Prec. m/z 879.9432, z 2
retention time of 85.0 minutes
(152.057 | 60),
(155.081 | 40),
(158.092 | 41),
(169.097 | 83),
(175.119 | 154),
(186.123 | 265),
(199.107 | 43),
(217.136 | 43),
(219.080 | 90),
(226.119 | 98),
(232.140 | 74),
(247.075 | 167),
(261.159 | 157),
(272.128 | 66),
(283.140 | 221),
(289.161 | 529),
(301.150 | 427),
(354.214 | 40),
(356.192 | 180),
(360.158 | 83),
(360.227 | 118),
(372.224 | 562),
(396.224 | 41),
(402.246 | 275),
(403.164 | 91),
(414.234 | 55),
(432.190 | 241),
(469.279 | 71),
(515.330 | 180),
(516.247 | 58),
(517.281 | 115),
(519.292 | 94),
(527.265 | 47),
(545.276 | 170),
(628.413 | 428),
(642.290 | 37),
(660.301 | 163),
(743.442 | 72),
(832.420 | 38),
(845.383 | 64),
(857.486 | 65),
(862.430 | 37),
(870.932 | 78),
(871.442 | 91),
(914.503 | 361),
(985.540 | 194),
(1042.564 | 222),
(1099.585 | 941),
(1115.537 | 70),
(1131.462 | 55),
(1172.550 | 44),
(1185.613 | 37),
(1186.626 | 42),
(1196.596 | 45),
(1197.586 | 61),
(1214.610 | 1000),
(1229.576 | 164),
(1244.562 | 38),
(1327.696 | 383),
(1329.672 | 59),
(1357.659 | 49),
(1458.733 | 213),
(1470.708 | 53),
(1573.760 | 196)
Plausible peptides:
#1 GKDMLDGGAGNDLLIGGR, 99%
Mods: none | Monoisotopic mass: 1757.8730 Da | Precursor mass error: -0.7 ppm | Share of listed intensity explained: 75% | Backbone bonds with an ion: 16 of 17 | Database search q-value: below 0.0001 | From protein: PaxA, putative (SPO0227, Q5LX13) | Position in protein: 342-359 | Protein's organism: Ruegeria pomeroyi | Neutral mass: 1757.872 Da | Order not shown by the fragments: G1-K2
Fragment assignments:
y1: 175.119
y2: 232.140
y3: 289.161
y4: 402.246
y5: 515.330
y6: 628.413
y7: 743.442
y8: 857.486
y9: 914.503
y10: 985.540
y11: 1042.564
y12: 1099.585
y13: 1214.610
y14: 1327.696
y15: 1458.733
y16: 1573.760
b2: 186.123
b3: 301.150
b4: 432.190
b5: 545.276
b6: 660.301
b9: 845.383
b13: 1244.562
y1-NH3: 158.092
y13-H2O: 1196.596
y13-NH3: 1197.586
b2-NH3: 169.097
b3-H2O: 283.140
b5-H2O: 527.265
b6-H2O: 642.290
a5: 517.281
precursor-H2O²⁺: 870.932
int DM-CO: 219.080
int DM: 247.075
int DML: 360.158

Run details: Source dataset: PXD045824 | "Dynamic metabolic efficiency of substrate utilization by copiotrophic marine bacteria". Organisms in this study: Alteromonas macleodii and Ruegeria pomeroyi DSS-3. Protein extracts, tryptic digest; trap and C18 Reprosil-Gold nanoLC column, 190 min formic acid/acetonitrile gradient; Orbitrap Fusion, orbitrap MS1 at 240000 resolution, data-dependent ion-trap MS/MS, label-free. Sample details: strain: DSS-3; material: cells; medium: glucose + acetate. The proteins had been digested by trypsin. What were the spectra measured on? Orbitrap Fusion.